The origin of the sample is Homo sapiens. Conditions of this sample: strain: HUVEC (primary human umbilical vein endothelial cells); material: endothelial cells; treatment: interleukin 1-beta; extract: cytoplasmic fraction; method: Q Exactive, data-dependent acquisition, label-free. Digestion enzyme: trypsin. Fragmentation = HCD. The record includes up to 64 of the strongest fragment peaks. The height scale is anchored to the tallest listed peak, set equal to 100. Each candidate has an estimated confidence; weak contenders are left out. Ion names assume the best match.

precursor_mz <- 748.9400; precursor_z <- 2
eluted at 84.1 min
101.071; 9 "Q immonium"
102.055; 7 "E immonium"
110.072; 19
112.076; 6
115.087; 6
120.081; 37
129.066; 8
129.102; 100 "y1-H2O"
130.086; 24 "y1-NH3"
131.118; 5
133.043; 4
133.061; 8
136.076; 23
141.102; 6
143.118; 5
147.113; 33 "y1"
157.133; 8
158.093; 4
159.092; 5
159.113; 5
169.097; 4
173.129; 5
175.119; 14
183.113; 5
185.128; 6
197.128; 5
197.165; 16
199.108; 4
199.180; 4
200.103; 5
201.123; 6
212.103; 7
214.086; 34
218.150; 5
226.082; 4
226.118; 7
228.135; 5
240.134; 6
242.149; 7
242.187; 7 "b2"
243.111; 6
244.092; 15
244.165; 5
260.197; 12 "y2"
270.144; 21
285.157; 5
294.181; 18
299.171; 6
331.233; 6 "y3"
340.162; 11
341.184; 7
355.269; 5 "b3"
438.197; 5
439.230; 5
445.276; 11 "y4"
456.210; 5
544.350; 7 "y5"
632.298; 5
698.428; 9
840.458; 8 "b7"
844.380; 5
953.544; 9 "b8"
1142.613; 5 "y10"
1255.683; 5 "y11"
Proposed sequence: KILNQNELVNALK [90%]
Modifications: none; Molecular formula: C66H117N19O20; Error: -4.5 ppm; Order not shown by the fragments: K1-I2, N4-E7